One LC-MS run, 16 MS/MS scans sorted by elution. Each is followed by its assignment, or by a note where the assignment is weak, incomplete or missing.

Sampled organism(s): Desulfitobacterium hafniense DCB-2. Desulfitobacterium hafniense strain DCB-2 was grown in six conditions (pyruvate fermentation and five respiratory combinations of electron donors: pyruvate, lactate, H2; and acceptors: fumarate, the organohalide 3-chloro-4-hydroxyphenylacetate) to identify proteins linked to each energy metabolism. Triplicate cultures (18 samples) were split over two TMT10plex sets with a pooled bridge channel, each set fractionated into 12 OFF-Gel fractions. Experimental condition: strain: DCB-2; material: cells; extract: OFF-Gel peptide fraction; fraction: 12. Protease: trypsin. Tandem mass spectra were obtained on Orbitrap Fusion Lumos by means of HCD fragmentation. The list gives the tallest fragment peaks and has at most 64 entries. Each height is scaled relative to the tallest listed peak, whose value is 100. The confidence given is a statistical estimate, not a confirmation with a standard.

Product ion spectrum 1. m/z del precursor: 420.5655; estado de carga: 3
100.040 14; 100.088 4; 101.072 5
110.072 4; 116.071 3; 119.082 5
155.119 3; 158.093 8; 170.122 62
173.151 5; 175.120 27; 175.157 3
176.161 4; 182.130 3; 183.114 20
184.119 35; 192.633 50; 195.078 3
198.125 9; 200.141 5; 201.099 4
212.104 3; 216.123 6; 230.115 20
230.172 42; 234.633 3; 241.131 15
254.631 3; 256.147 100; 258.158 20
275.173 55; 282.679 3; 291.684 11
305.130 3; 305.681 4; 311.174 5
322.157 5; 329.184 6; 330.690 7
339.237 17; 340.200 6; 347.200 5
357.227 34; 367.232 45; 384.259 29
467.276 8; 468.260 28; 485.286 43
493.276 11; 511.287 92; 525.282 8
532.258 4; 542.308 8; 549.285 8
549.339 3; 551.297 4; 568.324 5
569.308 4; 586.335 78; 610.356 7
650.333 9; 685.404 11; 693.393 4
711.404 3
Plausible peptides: not identified
Measured neutral mass: 1258.675 Da

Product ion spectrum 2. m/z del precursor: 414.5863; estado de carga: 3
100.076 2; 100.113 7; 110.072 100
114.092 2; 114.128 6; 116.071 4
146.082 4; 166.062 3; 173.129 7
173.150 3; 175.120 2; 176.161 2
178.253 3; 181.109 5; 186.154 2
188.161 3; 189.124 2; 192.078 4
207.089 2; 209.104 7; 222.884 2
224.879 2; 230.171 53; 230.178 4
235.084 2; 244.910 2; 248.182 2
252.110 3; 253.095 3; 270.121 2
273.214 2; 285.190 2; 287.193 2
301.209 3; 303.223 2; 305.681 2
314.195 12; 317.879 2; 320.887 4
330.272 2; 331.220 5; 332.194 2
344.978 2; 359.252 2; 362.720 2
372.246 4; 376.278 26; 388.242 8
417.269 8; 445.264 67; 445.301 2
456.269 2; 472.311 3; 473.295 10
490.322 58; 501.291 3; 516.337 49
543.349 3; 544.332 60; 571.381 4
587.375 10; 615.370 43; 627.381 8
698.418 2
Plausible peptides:
  (tmt)-TGGVAHNK(tmt) (99%)
Intensity explained: 83%; Measured neutral mass: 1240.737 Da
Assignments: y1 376.278, y2 490.322, y3 627.381, y3^2 314.195, y4 698.418, y7^2 456.269, b1 331.220, b2 388.242, b3 445.264, b4 544.332, b5 615.370, y1-NH3 359.252, y2-H2O 472.311, y2-NH3 473.295, y3-NH3^2 305.681, a1 303.223, a3 417.269, a4 516.337, a5 587.375, internal AH-CO 181.109, internal AH 209.104, internal HN 252.110, immonium H 110.072, tag ion 230.171

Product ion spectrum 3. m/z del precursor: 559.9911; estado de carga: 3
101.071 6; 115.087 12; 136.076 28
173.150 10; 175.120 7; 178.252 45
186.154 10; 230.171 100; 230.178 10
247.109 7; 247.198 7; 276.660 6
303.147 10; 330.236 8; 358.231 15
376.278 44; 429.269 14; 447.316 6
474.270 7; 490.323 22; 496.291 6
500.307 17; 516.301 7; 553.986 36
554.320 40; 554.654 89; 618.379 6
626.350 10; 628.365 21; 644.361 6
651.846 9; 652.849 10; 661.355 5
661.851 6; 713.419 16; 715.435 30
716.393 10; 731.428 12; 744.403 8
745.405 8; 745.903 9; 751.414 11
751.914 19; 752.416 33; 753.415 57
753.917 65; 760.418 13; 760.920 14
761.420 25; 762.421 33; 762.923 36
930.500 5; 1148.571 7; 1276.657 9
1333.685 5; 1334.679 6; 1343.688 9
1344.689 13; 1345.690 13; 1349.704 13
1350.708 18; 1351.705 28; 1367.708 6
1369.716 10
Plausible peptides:
  (tmt)-QAAQYRP(ox)QNK(tmt) (90%)
Intensity explained: 34%; Measured neutral mass: 1676.951 Da
Assignments: y1 376.278, y2 490.323, y3 618.379, y4 731.428, b1 358.231, b2 429.269, b3 500.307, b4 628.365, b6^2 474.270, b9^2 651.846, y4-H2O 713.419, b6-NH3 930.500, a1 330.236, p-H2O^3 553.986, immonium Q 101.071, immonium Y 136.076, tag ion 230.171, p-H2O^3+i 554.320

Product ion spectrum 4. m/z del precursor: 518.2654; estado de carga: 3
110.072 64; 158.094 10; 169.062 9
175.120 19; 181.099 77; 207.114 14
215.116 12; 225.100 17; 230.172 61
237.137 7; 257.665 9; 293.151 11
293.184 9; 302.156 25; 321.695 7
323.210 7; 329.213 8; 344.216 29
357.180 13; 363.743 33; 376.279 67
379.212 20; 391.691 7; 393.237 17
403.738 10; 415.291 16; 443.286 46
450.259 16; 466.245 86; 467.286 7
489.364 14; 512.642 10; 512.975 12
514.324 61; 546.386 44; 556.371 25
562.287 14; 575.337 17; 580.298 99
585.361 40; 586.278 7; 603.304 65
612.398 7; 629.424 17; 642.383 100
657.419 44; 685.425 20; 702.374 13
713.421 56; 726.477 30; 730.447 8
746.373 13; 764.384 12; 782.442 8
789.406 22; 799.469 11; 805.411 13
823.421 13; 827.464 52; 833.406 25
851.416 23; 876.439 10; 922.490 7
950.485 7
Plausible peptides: unassigned
Measured neutral mass: 1551.774 Da

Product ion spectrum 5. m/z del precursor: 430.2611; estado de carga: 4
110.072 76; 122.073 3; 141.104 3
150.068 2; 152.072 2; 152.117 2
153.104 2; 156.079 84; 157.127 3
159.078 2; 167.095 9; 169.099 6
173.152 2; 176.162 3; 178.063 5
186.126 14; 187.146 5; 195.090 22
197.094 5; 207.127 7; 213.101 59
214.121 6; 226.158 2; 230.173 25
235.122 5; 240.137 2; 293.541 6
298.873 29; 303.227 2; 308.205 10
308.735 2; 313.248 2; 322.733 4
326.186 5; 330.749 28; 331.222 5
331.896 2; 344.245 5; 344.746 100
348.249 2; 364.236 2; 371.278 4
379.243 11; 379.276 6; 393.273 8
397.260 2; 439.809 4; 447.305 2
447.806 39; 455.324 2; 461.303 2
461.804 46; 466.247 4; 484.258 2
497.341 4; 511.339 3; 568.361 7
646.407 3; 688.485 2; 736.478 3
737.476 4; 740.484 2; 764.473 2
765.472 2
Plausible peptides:
  (tmt)-TK(tmt)PHVNVGTIGH (99%)
Intensity explained: 69%; Measured neutral mass: 1717.015 Da
Assignments: y1 156.079, y2 213.101, y3 326.186, y4^2 214.121, y5 484.258, b1 331.222, b2 688.485, b2^2 344.746, b3^2 393.273, b4^2 461.804, b4^3 308.205, b5^2 511.339, b6^2 568.361, b6^3 379.243, b8^2 646.407, y2-H2O 195.090, y5-H2O 466.247, a1 303.227, internal GT 159.078, internal PH-CO 207.127, internal PH 235.122, internal K(tmt)P 455.324, immonium H 110.072, tag ion 230.173

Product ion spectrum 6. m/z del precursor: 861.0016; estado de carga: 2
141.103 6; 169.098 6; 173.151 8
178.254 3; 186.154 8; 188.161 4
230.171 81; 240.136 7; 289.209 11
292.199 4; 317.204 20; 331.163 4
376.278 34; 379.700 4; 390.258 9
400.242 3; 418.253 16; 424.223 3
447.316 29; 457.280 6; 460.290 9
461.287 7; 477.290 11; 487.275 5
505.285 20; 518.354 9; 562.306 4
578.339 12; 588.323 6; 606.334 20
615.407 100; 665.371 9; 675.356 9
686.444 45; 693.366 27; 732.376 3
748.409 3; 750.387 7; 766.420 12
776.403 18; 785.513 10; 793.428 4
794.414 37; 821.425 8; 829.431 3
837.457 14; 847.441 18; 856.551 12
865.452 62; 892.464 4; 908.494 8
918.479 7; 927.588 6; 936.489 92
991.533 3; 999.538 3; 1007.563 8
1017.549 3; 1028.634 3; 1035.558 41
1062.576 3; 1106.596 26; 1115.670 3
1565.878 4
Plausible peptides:
  (tmt)-STSTSTAAVAPAAK(tmt) (99%)
Intensity explained: 90%; Measured neutral mass: 1719.989 Da
Assignments: y1 376.278, y2 447.316, y3 518.354, y4 615.407, y5 686.444, y6 785.513, y7 856.551, y8 927.588, y9 1028.634, y10 1115.670, b1 317.204, b2 418.253, b3 505.285, b4 606.334, b5 693.366, b6 794.414, b7 865.452, b8 936.489, b9 1035.558, b10 1106.596, b2-H2O 400.242, b3-H2O 487.275, b4-H2O 588.323, b5-H2O 675.356, b6-H2O 776.403, b7-H2O 847.441, b8-H2O 918.479, b9-H2O 1017.549, a1 289.209, a2 390.258, a3 477.290, a4 578.339, a5 665.371, a6 766.420, a7 837.457, a8 908.494, a9 1007.563, internal AP-CO 141.103, internal AP 169.098, internal APA 240.136, internal STAA 331.163, tag ion 230.171

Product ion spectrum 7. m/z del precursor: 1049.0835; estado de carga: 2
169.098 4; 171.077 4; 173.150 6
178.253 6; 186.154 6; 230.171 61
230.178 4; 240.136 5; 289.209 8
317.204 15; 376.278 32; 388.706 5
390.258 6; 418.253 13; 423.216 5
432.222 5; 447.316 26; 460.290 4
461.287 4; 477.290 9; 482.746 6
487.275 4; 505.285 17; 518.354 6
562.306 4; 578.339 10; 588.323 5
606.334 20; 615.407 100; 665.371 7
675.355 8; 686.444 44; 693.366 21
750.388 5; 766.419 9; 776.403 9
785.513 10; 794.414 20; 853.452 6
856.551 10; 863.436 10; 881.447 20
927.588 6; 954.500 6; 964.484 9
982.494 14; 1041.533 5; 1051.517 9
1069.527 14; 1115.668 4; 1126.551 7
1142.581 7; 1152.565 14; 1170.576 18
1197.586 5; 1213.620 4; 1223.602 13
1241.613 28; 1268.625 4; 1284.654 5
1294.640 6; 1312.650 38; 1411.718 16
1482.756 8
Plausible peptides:
  (tmt)-STSTSTSTSTAAVAPAAK(tmt) (99%)
Intensity explained: 90%; Measured neutral mass: 2096.152 Da
Assignments: y1 376.278, y2 447.316, y3 518.354, y4 615.407, y5 686.444, y6 785.513, y7 856.551, y8 927.588, y10 1115.668, b1 317.204, b2 418.253, b3 505.285, b4 606.334, b5 693.366, b6 794.414, b7 881.447, b8 982.494, b9 1069.527, b10 1170.576, b11 1241.613, b12 1312.650, b13 1411.718, b14 1482.756, b3-H2O 487.275, b4-H2O 588.323, b5-H2O 675.355, b6-H2O 776.403, b7-H2O 863.436, b8-H2O 964.484, b9-H2O 1051.517, b10-H2O 1152.565, b11-H2O 1223.602, b12-H2O 1294.640, a1 289.209, a2 390.258, a3 477.290, a4 578.339, a5 665.371, a6 766.419, a7 853.452, a8 954.500, a9 1041.533, a10 1142.581, a11 1213.620, a12 1284.654, internal AP 169.098, internal APA 240.136, tag ion 230.171

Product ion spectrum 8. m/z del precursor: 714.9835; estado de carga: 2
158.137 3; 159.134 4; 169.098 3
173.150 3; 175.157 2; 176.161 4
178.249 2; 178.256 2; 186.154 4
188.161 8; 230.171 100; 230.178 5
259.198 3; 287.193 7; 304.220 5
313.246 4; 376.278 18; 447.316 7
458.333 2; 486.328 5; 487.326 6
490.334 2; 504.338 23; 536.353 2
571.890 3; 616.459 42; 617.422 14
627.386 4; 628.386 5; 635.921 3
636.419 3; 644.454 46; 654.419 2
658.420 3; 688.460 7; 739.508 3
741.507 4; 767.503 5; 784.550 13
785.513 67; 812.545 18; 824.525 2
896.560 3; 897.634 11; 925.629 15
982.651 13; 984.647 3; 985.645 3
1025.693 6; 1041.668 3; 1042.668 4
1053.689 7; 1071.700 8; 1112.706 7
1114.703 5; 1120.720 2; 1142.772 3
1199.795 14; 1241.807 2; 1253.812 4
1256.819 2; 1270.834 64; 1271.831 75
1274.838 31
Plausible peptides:
  (tmt)-GK(tmt)PALGAK(tmt) (99%)
Intensity explained: 57%; Measured neutral mass: 1427.952 Da
Assignments: y1 376.278, y2 447.316, y3 504.338, y4 617.422, y5 688.460, y6 785.513, y7 1142.772, y7^2 571.890, b1 287.193, b2 644.454, b3 741.507, b4 812.545, b5 925.629, b6 982.651, b7 1053.689, y3-H2O 486.328, a1 259.198, a2 616.459, a4 784.550, a5 897.634, a7 1025.693, tag ion 230.171

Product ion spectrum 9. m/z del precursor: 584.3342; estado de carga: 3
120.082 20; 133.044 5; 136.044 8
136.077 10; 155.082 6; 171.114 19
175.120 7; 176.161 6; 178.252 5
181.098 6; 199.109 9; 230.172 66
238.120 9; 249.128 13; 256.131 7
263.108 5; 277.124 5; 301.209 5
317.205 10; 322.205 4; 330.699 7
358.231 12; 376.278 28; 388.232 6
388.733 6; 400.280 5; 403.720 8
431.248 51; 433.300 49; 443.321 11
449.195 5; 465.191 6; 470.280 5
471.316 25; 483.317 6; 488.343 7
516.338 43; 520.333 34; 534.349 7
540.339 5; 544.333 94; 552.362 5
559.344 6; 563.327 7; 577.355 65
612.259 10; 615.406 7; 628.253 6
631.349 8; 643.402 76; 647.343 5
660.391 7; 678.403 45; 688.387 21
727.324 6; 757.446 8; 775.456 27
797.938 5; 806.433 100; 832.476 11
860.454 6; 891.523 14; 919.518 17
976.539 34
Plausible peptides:
  (tmt)-SNIVM(diox)LGPTGSGK(tmt) (90%)
Intensity explained: 77%; Measured neutral mass: 1749.981 Da
Assignments: y1 376.278, y2 433.300, y3 520.333, y4 577.355, y5 678.403, y6 775.456, y6^2 388.232, y7 832.476, b1 317.205, b2 431.248, b3 544.333, b4 643.402, b5 806.433, b6 919.518, b7 976.539, y4-H2O 559.344, y5-H2O 660.391, y5-H2O^2 330.699, y6-H2O 757.446, a3 516.338, a4 615.406, a6 891.523, internal GP 155.082, internal LG 171.114, internal PT-H2O 181.098, internal PT 199.109, internal GPT-H2O 238.120, internal M(diox)L-CO 249.128, internal GPT 256.131, internal VM(diox) 263.108, internal M(diox)L 277.124, tag ion 230.172

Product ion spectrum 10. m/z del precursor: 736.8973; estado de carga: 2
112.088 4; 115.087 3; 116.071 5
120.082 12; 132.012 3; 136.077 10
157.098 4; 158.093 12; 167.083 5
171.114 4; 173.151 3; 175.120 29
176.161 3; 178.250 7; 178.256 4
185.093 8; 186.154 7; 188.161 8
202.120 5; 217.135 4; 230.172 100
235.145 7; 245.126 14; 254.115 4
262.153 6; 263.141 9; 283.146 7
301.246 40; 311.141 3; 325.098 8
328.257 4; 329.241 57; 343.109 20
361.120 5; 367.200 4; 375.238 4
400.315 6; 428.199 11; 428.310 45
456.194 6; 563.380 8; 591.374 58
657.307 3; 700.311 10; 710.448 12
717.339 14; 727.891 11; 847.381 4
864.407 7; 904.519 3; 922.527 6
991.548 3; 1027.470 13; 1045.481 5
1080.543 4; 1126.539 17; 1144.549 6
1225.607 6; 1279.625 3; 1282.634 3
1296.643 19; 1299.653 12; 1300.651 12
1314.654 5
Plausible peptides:
  (tmt)-VVYFP(ox)SC(cam)ISR (70%)
Measured neutral mass: 1471.780 Da
Assignments: y1 175.120, y2 262.153, y3 375.238, y8 1045.481, y9 1144.549, b1 329.241, b2 428.310, b3 591.374, y1-NH3 158.093, y2-NH3 245.126, y6-H2O 717.339, y7-H2O 864.407, y8-H2O 1027.470, y9-H2O 1126.539, b7-H2O 1080.543, a1 301.246, a2 400.315, a3 563.380, p-H2O^2 727.891, internal VY-CO 235.145, internal VY 263.141, internal YF-CO 283.146, internal YF 311.141, internal P(ox)SC(cam)-H2O 343.109, internal P(ox)SC(cam) 361.120, immonium R-NH3 112.088, immonium F 120.082, immonium Y 136.077, tag ion 230.172

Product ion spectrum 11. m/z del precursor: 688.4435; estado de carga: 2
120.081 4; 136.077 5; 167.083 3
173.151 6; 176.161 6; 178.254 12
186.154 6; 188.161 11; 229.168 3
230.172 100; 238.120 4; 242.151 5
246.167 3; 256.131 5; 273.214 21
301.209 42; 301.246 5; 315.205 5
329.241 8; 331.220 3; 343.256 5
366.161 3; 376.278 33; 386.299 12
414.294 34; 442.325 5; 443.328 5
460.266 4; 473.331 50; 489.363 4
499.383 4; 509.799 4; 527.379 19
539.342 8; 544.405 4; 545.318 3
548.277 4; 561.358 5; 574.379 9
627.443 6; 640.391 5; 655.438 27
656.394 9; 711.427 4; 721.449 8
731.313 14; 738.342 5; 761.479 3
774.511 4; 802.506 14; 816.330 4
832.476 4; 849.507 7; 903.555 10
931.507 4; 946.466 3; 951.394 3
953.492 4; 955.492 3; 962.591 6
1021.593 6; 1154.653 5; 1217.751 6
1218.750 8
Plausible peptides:
  (tmt)-AILQFTPK(tmt) (99%)
Intensity explained: 65%; Measured neutral mass: 1374.872 Da
Assignments: y1 376.278, y2 473.331, y3 574.379, y4 721.449, y5 849.507, y6 962.591, b1 301.209, b2 414.294, b3 527.379, b4 655.438, b5 802.506, b6 903.555, y5-NH3 832.476, a1 273.214, a2 386.299, a3 499.383, a4 627.443, a5 774.511, internal LQ 242.151, immonium F 120.081, tag ion 230.172

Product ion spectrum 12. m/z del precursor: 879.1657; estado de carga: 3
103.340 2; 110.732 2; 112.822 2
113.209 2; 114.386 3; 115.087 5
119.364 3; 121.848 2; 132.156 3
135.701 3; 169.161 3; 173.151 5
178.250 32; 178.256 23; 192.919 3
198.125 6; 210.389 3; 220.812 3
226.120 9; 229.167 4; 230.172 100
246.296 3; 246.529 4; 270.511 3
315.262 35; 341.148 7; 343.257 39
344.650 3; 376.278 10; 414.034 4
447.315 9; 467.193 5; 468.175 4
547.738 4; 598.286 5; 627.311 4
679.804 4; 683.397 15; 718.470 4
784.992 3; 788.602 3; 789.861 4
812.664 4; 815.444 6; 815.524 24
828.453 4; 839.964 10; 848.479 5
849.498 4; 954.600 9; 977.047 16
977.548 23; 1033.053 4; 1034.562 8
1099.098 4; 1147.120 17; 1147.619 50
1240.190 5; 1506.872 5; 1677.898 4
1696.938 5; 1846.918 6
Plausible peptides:
  (tmt)-LPQDGSIW(kyn)GSNYIRPSALAK(tmt) (35%)
Measured neutral mass: 2634.475 Da
Assignments: y1 376.278, y2 447.315, y5 718.470, y6 815.524, y13^2 848.479, y16^2 977.047, y17^2 1034.562, y19^2 1147.120, b1 343.257, b4 683.397, y7-NH3 954.600, y13-NH3^2 839.964, a1 315.262, internal PQD 341.148, internal PQDGSI 598.286, tag ion 230.172, y16^2+i 977.548

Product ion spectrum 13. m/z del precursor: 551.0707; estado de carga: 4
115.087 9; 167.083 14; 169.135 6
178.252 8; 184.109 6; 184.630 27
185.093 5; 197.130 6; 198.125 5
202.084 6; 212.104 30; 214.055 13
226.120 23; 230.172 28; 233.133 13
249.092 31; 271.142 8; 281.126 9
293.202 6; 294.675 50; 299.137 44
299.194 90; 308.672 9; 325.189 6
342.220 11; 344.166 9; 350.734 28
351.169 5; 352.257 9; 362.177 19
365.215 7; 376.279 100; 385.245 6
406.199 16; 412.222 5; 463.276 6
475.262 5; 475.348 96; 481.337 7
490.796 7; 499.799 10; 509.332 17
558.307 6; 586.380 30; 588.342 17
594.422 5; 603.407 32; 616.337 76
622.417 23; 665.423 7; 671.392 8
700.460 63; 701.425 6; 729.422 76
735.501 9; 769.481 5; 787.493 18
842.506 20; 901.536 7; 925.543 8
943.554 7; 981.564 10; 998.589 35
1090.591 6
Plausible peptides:
  (tmt)-C(cam)P(ox)LIITM(ox)LPNSPQVK(tmt) (75%)
Measured neutral mass: 2200.254 Da
Assignments: y1 376.279, y2 475.348, y3 603.407, y4 700.460, y4^2 350.734, y5 787.493, y6 901.536, y7 998.589, y7^2 499.799, b3 616.337, b4 729.422, b5 842.506, b6 943.554, b7 1090.591, y3-NH3 586.380, y4-NH3^2 342.220, y5-H2O 769.481, y5-H2O^2 385.245, y7-NH3 981.564, y7-H2O^2 490.796, b6-H2O 925.543, a2 475.262, a3 588.342, a4 701.425, internal SP-H2O 167.083, internal PN-CO 184.109, internal SP 185.093, internal PQ-CO 198.125, internal NS 202.084, internal PN 212.104, internal PQ 226.120, internal TM(ox) 249.092, internal PNS-H2O 281.126, internal PNS 299.137, internal LPN 325.189, internal ITM(ox)-H2O 344.166, internal ITM(ox) 362.177, internal LPNS 412.222, tag ion 230.172

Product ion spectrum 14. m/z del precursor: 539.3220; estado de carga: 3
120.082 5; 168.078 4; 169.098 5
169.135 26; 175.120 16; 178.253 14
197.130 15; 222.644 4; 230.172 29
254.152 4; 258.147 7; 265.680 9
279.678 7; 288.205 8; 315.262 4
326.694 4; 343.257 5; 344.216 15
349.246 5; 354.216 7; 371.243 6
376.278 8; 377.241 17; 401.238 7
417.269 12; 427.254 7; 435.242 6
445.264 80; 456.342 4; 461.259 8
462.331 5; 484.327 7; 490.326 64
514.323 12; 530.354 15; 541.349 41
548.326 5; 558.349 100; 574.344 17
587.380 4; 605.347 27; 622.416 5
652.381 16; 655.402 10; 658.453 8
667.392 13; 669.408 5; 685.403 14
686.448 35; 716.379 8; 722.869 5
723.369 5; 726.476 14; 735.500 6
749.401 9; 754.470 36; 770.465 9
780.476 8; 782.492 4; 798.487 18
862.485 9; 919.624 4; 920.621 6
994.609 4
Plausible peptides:
  (tmt)-NTLPVLQGIM(diox)IR (85%)
Intensity explained: 40%; Measured neutral mass: 1614.944 Da
Assignments: y1 175.120, y2 288.205, y6 749.401, y7 862.485, b1 344.216, b2 445.264, b3 558.349, b4 655.402, b5 754.470, b2-H2O 427.254, a2 417.269, a3 530.354, a5 726.476, tag ion 230.172

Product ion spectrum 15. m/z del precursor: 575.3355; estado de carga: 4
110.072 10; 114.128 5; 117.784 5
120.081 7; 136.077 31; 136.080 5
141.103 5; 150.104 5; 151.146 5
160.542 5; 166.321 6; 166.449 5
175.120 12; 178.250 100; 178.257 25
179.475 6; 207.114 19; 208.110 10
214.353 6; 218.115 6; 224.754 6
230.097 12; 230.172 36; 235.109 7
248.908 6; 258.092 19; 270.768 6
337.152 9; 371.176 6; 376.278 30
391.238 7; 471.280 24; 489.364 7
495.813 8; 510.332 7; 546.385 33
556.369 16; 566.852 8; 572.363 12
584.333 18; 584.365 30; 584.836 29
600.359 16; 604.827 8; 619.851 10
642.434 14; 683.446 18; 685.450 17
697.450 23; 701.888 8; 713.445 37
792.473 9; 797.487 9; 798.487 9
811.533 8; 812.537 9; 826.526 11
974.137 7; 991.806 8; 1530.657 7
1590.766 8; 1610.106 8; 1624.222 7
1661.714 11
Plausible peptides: no confident match
Measured neutral mass: 2297.313 Da

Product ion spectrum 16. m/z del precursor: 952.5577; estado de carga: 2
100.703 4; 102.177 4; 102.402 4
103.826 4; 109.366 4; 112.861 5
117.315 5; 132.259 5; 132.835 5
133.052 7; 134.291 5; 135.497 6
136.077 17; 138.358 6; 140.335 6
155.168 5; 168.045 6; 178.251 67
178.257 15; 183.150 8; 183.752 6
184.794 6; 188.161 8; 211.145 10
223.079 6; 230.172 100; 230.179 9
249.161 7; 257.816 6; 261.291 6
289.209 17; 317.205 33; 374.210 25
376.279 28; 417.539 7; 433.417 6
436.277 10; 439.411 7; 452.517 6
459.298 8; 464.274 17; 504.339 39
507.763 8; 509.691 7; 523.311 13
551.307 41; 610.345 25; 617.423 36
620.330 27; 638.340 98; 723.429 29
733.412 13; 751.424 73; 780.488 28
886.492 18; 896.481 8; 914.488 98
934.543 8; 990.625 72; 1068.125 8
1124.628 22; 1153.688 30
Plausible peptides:
  (tmt)-SFSSIYPLYLQK(tmt) (99%)
Intensity explained: 77%; Measured neutral mass: 1903.101 Da
Assignments: y1 376.279, y2 504.339, y3 617.423, y4 780.488, y6 990.625, y7 1153.688, b1 317.205, b2 464.274, b3 551.307, b4 638.340, b5 751.424, b6 914.488, b8 1124.628, b4-H2O 620.330, b5-H2O 733.412, b6-H2O 896.481, a1 289.209, a2 436.277, a3 523.311, a4 610.345, a5 723.429, a6 886.492, internal PL-CO 183.150, internal PL 211.145, internal IYP 374.210, immonium Y 136.077, tag ion 230.172